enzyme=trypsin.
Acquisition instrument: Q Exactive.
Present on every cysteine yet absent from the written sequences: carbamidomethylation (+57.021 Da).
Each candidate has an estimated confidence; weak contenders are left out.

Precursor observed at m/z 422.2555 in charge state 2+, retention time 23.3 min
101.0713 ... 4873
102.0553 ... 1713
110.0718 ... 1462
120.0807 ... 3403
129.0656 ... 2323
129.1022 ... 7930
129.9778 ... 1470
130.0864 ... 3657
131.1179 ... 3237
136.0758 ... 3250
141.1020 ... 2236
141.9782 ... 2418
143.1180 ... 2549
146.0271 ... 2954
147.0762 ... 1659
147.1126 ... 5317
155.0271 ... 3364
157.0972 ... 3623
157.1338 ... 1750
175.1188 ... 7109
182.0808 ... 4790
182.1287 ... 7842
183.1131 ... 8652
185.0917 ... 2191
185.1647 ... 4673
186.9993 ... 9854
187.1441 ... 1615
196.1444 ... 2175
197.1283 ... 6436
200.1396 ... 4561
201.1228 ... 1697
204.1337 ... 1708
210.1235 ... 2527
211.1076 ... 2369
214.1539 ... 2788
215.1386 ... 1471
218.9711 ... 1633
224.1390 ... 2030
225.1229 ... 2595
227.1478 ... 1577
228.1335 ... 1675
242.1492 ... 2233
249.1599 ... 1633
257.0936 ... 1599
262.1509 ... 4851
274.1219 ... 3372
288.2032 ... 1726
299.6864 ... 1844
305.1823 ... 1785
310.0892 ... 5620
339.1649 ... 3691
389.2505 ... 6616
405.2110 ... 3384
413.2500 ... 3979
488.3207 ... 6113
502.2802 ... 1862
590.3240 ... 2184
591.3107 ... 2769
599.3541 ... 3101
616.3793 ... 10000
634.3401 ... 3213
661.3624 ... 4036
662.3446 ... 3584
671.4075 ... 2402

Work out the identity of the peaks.
y(5) = 616.3793, y(1) = 175.1188, y(3) = 389.2505, y(4) = 488.3207, a(1) = 101.0713, a(2) = 200.1396, prec-H2O(2+) = 413.2500, b(3)-NH3 = 339.1649, y(5)-NH3 = 599.3541, b(2)-H2O = 210.1235, b(2)-NH3 = 211.1076, y(5)-H2O(2+) = 299.6864, y(2) = 288.2032, b(2) = 228.1335

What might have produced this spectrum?
- QVQVTLR: 98%

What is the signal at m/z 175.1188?
m/z 175.1188: y(1), the last residue (R), charge 1+.

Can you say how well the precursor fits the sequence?
m/z calculated: 422.2560. Resulting error: -1.1 ppm.

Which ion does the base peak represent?
m/z 616.3793 represents y(5), namely the last 5 residues (QVTLR), charge 1+.